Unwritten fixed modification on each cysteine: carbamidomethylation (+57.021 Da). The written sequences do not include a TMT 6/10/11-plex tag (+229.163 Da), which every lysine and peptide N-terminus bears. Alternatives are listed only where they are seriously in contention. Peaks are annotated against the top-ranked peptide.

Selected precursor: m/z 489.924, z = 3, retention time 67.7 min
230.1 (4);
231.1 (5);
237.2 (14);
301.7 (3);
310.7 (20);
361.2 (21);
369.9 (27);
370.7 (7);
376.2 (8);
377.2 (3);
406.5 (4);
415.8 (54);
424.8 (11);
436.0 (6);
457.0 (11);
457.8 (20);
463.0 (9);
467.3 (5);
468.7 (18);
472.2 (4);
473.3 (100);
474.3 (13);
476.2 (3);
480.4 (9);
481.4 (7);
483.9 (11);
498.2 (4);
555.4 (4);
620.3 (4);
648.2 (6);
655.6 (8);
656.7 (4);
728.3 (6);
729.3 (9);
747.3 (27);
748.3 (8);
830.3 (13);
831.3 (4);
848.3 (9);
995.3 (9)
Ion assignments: 376.2 (y1), 473.3 (y2), 237.2 (y2 2+), 620.3 (y3), 310.7 (y3 2+), 361.2 (y4 2+), 468.7 (y6 2+), 648.2 (b4), 747.3 (b5), 848.3 (b6), 424.8 (b6 2+), 995.3 (b7), 498.2 (b7 2+), 729.3 (b5-H2O), 830.3 (b6-H2O), 415.8 (b6-H2O 2+), 483.9 (p-H2O 3+), 474.3 (y2 13C), 748.3 (b5 13C), 831.3 (b6-H2O 13C)
Sequence: GDMDVTM[Oxidation]PK (99%)
Elemental formula: C56[13C]8H108N12[15N]2O20S2 | Monoisotopic mass: 1466.7515 Da | Bonds covered: 6 of 8 | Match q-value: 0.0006 | From protein: AHNAK nucleoprotein (Ahnak, E9Q616) | Position in protein: 1781-1789 | Measured neutral mass: 1466.750 Da

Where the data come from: Sample organism: Mus musculus. Whole eyes minus lens; reduction, alkylation, ethanol-chloroform precipitation, trypsin digestion, TMT11 labelling, pooled, high-pH reversed-phase fractionation into 12 fractions, SPS-MS3 on Orbitrap Fusion Lumos. Digestion was done with trypsin. Fragmentation: CID; instrument: Orbitrap Fusion Lumos. Fragment masses are of low resolution, good to about 0.5 m/z.